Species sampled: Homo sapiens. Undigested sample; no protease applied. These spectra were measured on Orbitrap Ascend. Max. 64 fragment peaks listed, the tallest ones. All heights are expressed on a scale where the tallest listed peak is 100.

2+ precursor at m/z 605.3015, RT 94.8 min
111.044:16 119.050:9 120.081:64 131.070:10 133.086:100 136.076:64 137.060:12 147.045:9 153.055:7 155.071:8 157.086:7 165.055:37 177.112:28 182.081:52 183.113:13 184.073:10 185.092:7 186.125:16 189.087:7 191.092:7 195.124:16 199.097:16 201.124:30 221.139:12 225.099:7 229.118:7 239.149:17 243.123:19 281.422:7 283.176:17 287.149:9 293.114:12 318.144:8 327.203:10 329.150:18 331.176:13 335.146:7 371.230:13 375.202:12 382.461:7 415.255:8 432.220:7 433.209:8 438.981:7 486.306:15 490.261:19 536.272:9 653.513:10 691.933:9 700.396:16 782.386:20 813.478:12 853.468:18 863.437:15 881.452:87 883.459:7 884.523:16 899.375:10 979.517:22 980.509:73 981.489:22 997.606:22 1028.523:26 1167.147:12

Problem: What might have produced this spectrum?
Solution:
  EVFRSYVFY: very likely

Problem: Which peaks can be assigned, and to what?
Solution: b7 = 881.452 | imm Y = 136.076 | imm F = 120.081 | y1 = 182.081 | a2 = 201.124 | b8 = 1028.523 | y7 = 981.489 | b6 = 782.386 | y2 = 329.150 | b7-H2O = 863.437 | b2 = 229.118

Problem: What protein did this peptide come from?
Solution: Bcl-2 homologous antagonist/killer (BAK1, Q16611), residues 33 to 41.